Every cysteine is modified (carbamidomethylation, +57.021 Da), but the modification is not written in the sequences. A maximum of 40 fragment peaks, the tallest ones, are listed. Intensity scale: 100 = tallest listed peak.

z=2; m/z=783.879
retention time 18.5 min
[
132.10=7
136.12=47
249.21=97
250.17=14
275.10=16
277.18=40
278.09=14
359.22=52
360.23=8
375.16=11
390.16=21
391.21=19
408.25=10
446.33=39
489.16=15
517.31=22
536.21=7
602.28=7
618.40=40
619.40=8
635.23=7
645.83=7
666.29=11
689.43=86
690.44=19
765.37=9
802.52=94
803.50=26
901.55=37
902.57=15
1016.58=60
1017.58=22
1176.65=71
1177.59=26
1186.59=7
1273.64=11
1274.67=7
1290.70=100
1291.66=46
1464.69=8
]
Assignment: LYNCDVIATASPDK [0.99]
Chemical formula: C67H107N17O24S; Calculated mass: 1565.7396 Da; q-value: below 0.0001; Taxon: Nitrosopumilus maritimus
Annotation:
m/z 359.22: y3
m/z 446.33: y4
m/z 517.31: y5
m/z 618.40: y6
m/z 689.43: y7
m/z 802.52: y8
m/z 901.55: y9
m/z 1016.58: y10
m/z 1176.65: y11
m/z 1290.70: y12
m/z 645.83: y12^2
m/z 277.18: b2
m/z 666.29: b5
m/z 765.37: b6
m/z 1273.64: y12-NH3
m/z 249.21: a2
m/z 136.12: imm(Y)
m/z 360.23: y3 iso1
m/z 619.40: y6 iso1
m/z 690.44: y7 iso1
m/z 803.50: y8 iso1
m/z 902.57: y9 iso1
m/z 1017.58: y10 iso1
m/z 1177.59: y11 iso1
m/z 1274.67: y12-NH3 iso1
m/z 1291.66: y12 iso1

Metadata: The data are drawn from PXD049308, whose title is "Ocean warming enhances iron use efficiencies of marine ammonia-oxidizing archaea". Biological source: Nitrosopumilus maritimus SCM1. Conditions of this sample: strain: SCM1; material: whole cells; medium: trace metal clean medium with 1 mM ammonia. Peptides were produced with trypsin as the protease. The instrument in this experiment was Orbitrap Fusion. Fragment tolerance: 0.5 m/z.